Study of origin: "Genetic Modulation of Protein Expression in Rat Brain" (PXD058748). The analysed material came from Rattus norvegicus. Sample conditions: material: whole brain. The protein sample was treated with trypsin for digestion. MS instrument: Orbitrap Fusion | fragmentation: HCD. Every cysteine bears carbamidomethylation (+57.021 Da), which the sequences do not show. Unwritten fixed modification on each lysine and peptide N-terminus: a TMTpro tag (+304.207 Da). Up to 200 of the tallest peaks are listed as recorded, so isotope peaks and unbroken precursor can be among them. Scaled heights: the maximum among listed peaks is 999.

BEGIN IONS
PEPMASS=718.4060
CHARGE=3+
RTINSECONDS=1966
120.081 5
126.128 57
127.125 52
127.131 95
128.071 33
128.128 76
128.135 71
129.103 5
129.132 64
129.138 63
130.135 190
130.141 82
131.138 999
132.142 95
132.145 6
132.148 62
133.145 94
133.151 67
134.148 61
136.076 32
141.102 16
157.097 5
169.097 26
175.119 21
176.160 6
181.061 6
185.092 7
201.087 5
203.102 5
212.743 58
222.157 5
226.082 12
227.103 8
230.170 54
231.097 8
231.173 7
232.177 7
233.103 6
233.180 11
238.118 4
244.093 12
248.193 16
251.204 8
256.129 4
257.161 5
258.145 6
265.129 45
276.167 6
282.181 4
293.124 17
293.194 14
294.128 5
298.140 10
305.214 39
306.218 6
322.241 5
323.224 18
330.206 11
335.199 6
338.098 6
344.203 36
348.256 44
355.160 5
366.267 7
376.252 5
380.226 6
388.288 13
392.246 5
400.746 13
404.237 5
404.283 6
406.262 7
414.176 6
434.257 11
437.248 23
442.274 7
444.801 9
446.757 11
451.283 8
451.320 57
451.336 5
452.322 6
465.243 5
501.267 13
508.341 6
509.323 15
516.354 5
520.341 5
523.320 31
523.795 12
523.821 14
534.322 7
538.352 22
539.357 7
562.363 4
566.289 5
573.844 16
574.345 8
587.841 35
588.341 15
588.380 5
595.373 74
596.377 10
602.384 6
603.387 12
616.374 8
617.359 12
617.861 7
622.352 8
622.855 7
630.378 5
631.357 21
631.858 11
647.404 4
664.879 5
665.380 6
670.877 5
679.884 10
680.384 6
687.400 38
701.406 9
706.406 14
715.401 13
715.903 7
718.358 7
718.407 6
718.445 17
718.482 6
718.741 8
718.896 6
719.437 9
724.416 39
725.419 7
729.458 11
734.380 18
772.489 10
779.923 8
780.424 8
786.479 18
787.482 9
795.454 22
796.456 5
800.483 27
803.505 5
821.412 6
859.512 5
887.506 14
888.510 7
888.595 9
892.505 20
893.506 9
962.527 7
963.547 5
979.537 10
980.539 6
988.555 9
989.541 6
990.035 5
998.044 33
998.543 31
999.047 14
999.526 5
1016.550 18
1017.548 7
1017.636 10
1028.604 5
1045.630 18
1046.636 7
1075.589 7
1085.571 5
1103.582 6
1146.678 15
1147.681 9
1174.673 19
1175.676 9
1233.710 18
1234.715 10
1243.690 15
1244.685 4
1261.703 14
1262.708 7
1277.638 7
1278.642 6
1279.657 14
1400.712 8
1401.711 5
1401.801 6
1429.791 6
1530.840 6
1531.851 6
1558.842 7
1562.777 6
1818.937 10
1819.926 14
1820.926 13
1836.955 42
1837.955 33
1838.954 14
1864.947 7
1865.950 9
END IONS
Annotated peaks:
* 131.138 = reporter
* 130.135 = reporter
* 132.142 = reporter
* 127.131 = reporter
* 133.145 = reporter
* 130.141 = reporter
* 128.128 = reporter
* 595.373 = y3
* 128.135 = reporter
* 133.151 = reporter
* 129.132 = reporter
* 129.138 = reporter
* 132.148 = reporter
* 134.148 = reporter
* 451.320 = y1
* 126.128 = reporter
* 127.125 = reporter
* 305.214 = intact tag
* 724.416 = y4
* 587.841 = b8(2+)
* 523.320 = b7(2+)
* 538.352 = y2
* 795.454 = y5
* 631.357 = b9(2+)
* 892.505 = y6
* 1174.673 = b8
* 786.479 = b5-NH3
* 1233.710 = a9
* 1045.630 = b7
* 1243.690 = b9-H2O
* 588.341 = b8(2+) M+1
* 1146.678 = a8
* 1261.703 = b9
* 523.821 = b7(2+) M+1
* 706.406 = y4-H2O
* 715.401 = b11(2+)
* 631.858 = b9(2+) M+1
* 446.757 = y6(2+)
* 729.458 = b4-NH3
* 298.140 = internal PAE
* 1234.715 = a9 M+1
* 596.377 = y3 M+1
* 1017.636 = a7
* 679.884 = b10(2+)
* 979.537 = y7
* 893.506 = y6 M+1
* 1175.676 = b8 M+1
* 1147.681 = a8 M+1
* 787.482 = b5-NH3 M+1
* 718.741 = precursor(3+) M+1
* 616.374 = b3-NH3
* 780.424 = b12(2+) M+1
* 779.923 = b12(2+)
* 622.352 = b9-H2O(2+)
* 725.419 = y4 M+1
* 1558.842 = b12
* 539.357 = y2 M+1
* 1046.636 = b7 M+1
* 1262.708 = b9 M+1
* 622.855 = b9-H2O(2+) M+1
* 406.262 = b1
* 715.903 = b11(2+) M+1
* 132.145 = reporter
* 306.218 = intact tag M+1
* 1530.840 = a12
* 680.384 = b10(2+) M+1
* 1531.851 = a12 M+1
* 1401.801 = a11
* 718.407 = precursor(3+)
* 452.322 = y1 M+1
* 980.539 = y7 M+1
* 1429.791 = b11
* 803.505 = b5
* 796.456 = y5 M+1
* 355.160 = internal PAEG
* 520.341 = y2-H2O
* 670.877 = b10-H2O(2+)
* 1028.604 = b7-NH3
* 562.363 = b2
* 1244.685 = b9-H2O M+1
* 256.129 = internal SPA
* 238.118 = internal SPA-H2O
Candidates:
- TRALGLEESPAEGSK [confident, 99%]
PTMs: only the fixed ones; Formula: C80[13C]14H159N21[15N]4O31; Calculated monoisotopic mass: 2152.1985 Da; Error: -1.1 ppm; Intensity explained: 68%; Cleavages seen: 11 of 14; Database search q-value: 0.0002; Stretches of unproven order: A3-G5, L6-E7